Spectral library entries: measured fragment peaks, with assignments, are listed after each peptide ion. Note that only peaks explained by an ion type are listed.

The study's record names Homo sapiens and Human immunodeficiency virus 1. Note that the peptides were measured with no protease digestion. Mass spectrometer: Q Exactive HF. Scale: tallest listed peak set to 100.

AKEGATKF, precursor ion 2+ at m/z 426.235
74.060 6 immonium T
84.044 12 immonium E-H2O
84.081 100 immonium K-NH3
120.081 50 immonium F
166.086 30 y1
183.113 7 b2-NH3
200.139 42 b2
294.181 12 y2
329.182 10 b3
386.203 6 b4
395.229 6 y3
523.287 19 y5
558.287 4 b6
634.319 9 y6-H2O
652.330 21 y6
780.424 14 y7
851.459 29 prec
Confidence: 99%